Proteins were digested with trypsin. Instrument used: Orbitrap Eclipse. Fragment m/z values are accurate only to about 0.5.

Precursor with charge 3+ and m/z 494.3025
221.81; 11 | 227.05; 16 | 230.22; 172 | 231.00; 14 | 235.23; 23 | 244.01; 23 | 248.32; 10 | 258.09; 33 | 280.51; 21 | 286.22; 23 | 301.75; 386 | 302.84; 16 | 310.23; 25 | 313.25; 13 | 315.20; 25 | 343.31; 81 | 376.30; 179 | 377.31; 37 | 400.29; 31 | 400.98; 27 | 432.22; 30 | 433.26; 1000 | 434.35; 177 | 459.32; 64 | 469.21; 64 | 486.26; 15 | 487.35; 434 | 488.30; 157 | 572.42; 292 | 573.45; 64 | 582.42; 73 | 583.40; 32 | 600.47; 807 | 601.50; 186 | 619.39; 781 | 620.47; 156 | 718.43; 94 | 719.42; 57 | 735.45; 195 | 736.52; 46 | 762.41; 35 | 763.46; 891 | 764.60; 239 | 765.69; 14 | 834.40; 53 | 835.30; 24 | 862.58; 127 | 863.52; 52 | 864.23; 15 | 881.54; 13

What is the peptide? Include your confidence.
1) [+229.1629]-LGSIYVWGK[+229.1629], 99%

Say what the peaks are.
y2 433.26
b5 763.46
b4 600.47
y3 619.39
b3 487.35
a4 572.42
b5 isotope 764.60
a5 735.45
b4 isotope 601.50
y1 376.30
y2 isotope 434.35
b3 isotope 488.30
y3 isotope 620.47
b6 862.58
y4 718.43
b1 343.31
b4-H2O 582.42
a3 459.32
y4 isotope 719.42
b6 isotope 863.52
y1 isotope 377.31
b4-H2O isotope 583.40
b2 400.29
a1 315.20
y3²⁺ 310.23
y5 881.54

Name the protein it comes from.
Sucrase-isomaltase, intestinal (Sis, F8VQM5), residues 1760 to 1768.

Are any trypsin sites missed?
No.

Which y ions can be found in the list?
y1, y2, y3, y4 and y5.